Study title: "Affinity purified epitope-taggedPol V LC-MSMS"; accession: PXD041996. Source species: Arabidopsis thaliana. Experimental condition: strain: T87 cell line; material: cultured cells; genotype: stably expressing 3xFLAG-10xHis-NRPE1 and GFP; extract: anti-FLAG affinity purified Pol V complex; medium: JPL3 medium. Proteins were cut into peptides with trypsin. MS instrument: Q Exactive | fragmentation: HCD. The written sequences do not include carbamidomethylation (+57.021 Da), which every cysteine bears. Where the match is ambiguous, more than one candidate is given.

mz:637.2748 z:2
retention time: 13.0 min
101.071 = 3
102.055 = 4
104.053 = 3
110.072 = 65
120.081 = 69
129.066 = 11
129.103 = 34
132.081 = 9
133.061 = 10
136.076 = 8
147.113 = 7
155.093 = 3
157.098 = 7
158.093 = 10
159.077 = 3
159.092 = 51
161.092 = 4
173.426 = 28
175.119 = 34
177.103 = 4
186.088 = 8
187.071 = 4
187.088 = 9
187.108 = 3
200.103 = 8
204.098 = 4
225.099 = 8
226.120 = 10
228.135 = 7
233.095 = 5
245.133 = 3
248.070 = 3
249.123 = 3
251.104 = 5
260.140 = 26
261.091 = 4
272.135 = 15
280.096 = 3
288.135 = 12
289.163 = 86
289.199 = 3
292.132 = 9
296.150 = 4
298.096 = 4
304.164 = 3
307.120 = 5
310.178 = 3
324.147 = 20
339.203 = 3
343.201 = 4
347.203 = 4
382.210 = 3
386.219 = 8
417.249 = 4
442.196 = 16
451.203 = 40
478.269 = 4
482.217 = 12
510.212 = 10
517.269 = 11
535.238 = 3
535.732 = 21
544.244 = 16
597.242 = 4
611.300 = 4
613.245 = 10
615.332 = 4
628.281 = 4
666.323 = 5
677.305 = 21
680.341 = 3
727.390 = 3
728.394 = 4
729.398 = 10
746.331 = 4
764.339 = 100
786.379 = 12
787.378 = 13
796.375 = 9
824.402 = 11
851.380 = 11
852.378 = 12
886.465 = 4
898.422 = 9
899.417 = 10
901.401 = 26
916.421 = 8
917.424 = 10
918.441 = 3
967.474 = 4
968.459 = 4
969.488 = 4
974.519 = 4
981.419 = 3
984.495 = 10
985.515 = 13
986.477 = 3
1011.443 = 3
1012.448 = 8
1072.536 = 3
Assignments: 764.34 [y6]; 289.16 [y2]; 110.07 [immonium H]; 159.09 [immonium W]; 451.20 [y7(2+)]; 175.12 [y1]; 901.40 [y7]; 677.31 [y5]; 535.73 [y8-17(2+)]; 324.15 [int(WH)]; 442.20 [y7-18(2+)]; 544.24 [y8(2+)]; 272.14 [y2-17]; 482.22 [a4]; 517.27 [y4]; 510.21 [b4]; 158.09 [y1-17]; 225.10 [int(HS)]; 187.07 [b2]; 597.24 [b5]; 296.15 [int(WH-28)]; 746.33 [y6-18]; 248.07 [int(SC)]; 535.24 [y8-18(2+)]; 159.08 [a2]
Sequence: ADWHSCLDNR
Certainty: confident, 99%
Modified residues: only the fixed ones
Calculated mass: 1272.5306 Da
Share of listed intensity explained: 50%
Cleavages seen: 7 of 9
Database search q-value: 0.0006
Protein match: Aconitate hydratase 1 (ACO1, Q42560)
Protein positions: 391-400
Taxon: Arabidopsis thaliana
Neutral mass: 1272.535 Da
Order not shown by the fragments: A1-D2, L7-D8